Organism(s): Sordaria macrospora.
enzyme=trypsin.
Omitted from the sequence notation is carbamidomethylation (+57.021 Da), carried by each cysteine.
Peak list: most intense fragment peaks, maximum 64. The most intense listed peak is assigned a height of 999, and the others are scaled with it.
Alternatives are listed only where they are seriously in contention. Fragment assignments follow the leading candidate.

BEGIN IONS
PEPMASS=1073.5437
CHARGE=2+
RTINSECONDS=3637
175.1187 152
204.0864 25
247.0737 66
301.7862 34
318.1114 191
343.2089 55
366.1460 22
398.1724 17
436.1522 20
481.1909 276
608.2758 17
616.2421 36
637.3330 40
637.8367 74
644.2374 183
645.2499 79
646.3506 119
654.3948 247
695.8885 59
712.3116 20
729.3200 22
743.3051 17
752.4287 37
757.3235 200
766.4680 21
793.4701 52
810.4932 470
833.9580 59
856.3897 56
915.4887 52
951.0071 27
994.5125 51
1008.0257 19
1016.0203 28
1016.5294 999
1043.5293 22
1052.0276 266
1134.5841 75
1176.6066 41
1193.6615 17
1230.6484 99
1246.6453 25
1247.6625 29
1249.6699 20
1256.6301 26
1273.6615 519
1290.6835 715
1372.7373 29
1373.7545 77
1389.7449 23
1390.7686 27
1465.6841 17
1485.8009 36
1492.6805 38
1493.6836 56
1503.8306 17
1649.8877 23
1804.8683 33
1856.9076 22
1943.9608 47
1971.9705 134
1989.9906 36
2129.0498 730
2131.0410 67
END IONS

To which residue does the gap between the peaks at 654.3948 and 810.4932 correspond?
The match is arginine (R): gap 156.0984, residue mass 156.1011.

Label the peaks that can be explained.
1290.6835 y12, 1273.6615 y12-NH3, 810.4932 y7, 654.3948 y6, 757.3235 b6, 318.1114 b3, 644.2374 b5, 175.1187 y1, 1971.9705 b18, 247.0737 b2, 856.3897 b7, 1493.6836 b13 M+1, 343.2089 y3, 793.4701 y7-NH3, 1943.9608 a18, 1176.6066 y11-NH3, 637.3330 y12-NH3++, 1492.6805 b13, 1485.8009 y14-NH3, 616.2421 a5, 1372.7373 y13-NH3, 1016.0203 y18++, 1389.7449 y13, 366.1460 internal MAY, 398.1724 internal AYY

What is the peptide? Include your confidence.
DMAYYIVPPNGDRPLTPAR
How sure: 99%
Also possible: none found

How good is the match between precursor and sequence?
Theoretical m/z = 1073.5411, thus error = +2.4 ppm.